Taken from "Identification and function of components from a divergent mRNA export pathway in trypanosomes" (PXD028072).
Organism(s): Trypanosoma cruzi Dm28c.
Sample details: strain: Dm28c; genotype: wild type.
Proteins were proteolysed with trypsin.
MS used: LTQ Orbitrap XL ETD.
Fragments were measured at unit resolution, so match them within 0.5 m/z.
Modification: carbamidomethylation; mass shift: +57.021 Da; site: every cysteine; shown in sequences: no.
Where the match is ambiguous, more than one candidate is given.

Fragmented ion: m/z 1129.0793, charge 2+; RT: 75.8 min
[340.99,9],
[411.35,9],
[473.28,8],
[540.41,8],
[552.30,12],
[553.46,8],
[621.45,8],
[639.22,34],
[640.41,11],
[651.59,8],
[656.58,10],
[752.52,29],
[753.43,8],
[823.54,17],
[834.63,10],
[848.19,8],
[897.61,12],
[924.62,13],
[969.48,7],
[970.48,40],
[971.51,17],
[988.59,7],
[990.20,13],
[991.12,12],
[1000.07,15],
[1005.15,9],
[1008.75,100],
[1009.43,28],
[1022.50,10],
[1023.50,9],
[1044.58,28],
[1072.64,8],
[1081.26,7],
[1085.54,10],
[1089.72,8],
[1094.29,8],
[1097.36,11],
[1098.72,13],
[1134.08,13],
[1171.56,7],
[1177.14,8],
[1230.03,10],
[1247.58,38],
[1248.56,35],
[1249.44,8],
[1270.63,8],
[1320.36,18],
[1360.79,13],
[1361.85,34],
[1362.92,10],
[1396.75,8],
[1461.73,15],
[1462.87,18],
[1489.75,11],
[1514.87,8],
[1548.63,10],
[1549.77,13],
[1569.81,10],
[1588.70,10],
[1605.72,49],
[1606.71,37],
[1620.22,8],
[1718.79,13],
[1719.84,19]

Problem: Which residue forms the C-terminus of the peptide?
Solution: Arginine, i.e. R.

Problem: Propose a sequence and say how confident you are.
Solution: GLAPAELGSTLNYFALSTFER
Probability: 0.99
Alternative assignments: -

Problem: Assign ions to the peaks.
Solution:
  552.30 y4
  639.22 y5
  752.52 y6
  823.54 y7
  970.48 y8
  1247.58 y10
  1360.79 y11
  1461.73 y12
  1548.63 y13
  1605.72 y14
  1718.79 y15
  924.62 y16++
  1008.75 y18++
  897.61 b10
  621.45 y5-H2O
  1588.70 y14-NH3
  1270.63 b13-NH3
  640.41 y5 M+1
  753.43 y6 M+1
  971.51 y8 M+1
  1248.56 y10 M+1
  1606.71 y14 M+1